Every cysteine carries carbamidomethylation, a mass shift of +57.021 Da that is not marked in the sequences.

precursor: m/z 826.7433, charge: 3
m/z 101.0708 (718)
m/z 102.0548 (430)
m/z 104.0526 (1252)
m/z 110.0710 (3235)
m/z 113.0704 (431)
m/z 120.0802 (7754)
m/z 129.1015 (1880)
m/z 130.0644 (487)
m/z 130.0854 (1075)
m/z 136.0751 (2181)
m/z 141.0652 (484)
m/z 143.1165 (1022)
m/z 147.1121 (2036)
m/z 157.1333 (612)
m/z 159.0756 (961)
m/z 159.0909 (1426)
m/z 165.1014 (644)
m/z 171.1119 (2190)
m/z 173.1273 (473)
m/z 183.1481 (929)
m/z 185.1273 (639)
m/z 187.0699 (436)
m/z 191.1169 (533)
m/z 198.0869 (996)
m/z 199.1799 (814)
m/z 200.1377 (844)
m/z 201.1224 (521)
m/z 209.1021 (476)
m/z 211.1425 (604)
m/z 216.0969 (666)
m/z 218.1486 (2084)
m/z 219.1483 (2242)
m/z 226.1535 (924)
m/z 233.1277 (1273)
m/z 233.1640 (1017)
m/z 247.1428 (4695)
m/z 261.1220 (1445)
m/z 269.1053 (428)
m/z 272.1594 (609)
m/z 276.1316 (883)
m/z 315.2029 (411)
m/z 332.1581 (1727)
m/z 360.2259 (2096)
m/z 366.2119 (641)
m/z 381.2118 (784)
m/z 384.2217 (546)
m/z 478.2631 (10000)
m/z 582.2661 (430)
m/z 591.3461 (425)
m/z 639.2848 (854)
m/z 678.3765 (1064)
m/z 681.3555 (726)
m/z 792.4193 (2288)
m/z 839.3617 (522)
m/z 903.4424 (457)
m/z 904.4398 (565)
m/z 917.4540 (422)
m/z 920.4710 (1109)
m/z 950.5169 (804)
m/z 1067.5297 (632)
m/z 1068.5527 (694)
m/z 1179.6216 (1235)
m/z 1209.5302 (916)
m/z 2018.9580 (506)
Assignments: y1 +K at 147.1121; y2 +A at 218.1486; y3 +Y at 381.2118; y4 +P at 478.2631; y5 +L at 591.3461; y6 +S at 678.3765; y7 +N at 792.4193; y8 +Q at 920.4710; b2 +LG at 171.1119; b3 +T at 272.1594; y1-H2O at 129.1015; y1-NH3 at 130.0854; y2-H2O at 200.1377; y2-NH3 at 201.1224; b12-H2O at 1209.5302; a2 at 143.1165; int(GT-H2O) at 141.0652; int(LA-CO) at 157.1333; int(GT) at 159.0756; int(LP-CO) at 183.1481; int(LA) at 185.1273; int(EG) at 187.0699; int(GTG-H2O) at 198.0869; int(AH) at 209.1021; int(LP) at 211.1425; int(GTG) at 216.0969; int(PY-CO) at 233.1277; int(PY) at 261.1220; int(HM) at 269.1053; int(FQ) at 276.1316; int(PYA) at 332.1581; Imm-Q at 101.0708; Imm-E at 102.0548; Imm-M at 104.0526; Imm-H at 110.0710; Imm-F at 120.0802; Imm-Y at 136.0751
Top candidate: LGTGMEGLAHMELAFQNSLPYAK (highly likely)
Formula: C110H172N28O33S2
Calculated mass: 2477.2083 Da
Mass error: -0.1 ppm
Intensity explained: 69%
Backbone bonds with an ion: 10 of 22

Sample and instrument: Digestion of the proteins employed trypsin. The mass spectrometer used for acquisition was Q Exactive. Fragment peaks have been charge-reduced to 1+ wherever their charge could be determined.